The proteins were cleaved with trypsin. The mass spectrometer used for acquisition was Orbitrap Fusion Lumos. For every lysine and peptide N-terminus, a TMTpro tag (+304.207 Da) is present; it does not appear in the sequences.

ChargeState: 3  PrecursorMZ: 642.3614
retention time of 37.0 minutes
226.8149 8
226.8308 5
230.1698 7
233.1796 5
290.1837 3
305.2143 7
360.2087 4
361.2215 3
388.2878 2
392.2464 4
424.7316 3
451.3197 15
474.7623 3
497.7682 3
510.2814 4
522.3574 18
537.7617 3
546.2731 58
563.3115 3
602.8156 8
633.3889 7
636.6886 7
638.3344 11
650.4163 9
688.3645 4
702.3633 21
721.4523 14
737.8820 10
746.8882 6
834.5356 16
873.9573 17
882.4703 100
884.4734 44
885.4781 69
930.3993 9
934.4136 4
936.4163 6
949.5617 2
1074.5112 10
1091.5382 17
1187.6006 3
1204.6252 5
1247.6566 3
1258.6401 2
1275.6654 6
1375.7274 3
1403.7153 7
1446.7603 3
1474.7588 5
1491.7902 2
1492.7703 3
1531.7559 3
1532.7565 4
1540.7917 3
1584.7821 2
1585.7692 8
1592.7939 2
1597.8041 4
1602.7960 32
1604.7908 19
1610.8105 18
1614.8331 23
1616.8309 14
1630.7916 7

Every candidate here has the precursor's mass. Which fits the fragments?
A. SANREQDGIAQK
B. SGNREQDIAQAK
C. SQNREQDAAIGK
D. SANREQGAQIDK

Result: B, SGNREQDIAQAK.

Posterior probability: 99%
Labelled peaks: 305.21 (cleaved tag), 360.21 (b4 2+), 392.25 (b1), 424.73 (b5 2+), 451.32 (y1), 522.36 (y2), 537.76 (b7-NH3 2+), 546.27 (b7 2+), 563.31 (b3), 602.82 (b8 2+), 633.39 (y3-NH3), 636.69 (precursor-NH3 3+), 638.33 (b9 2+), 650.42 (y3), 702.36 (b10 2+), 721.45 (y4), 737.88 (b11 2+), 834.54 (y5), 949.56 (y6), 1074.51 (b7-NH3), 1091.54 (b7), 1187.60 (b8-NH3), 1204.63 (b8), 1258.64 (b9-NH3), 1275.67 (b9), 1375.73 (a10), 1403.72 (b10), 1446.76 (a11), 1474.76 (b11)